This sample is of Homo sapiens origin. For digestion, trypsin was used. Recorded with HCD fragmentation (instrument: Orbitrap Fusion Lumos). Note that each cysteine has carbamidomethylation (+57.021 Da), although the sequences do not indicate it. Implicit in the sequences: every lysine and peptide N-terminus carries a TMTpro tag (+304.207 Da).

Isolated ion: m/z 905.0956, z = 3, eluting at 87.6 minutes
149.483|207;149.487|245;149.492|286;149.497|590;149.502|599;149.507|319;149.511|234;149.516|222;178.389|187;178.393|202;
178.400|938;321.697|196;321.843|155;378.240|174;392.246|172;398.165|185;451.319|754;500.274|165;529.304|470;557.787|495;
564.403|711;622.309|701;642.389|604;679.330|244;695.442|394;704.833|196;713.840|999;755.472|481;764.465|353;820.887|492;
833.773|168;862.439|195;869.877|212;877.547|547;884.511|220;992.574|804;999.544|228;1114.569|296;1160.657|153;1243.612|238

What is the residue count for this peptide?
The peptide is 17 residues long.

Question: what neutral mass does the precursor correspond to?
2712.265 Da, where the mass equals 3 times (m/z − 1.00728).

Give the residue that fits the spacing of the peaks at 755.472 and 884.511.
The step is 129.039; glutamate (E) has residue mass 129.043 and matches it.

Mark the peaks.
321.697 b(3) 2+, 378.240 b(4) 2+, 392.246 b(1), 451.319 y(1), 500.274 b(6) 2+, 529.304 b(2), 557.787 b(7) 2+, 564.403 y(2), 622.309 b(8) 2+, 642.389 b(3), 679.330 b(9) 2+, 695.442 y(3), 713.840 b(10)-H3PO4 2+, 755.472 b(4), 764.465 y(4)-H3PO4, 820.887 b(12)-H3PO4 2+, 862.439 y(4), 869.877 b(12) 2+, 877.547 y(5)-H3PO4, 884.511 b(5), 992.574 y(6)-H3PO4, 999.544 b(6), 1114.569 b(7), 1243.612 b(8)

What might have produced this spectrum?
1. SHILEDDENS(+79.97)VDIS(+79.97)MLK, 99%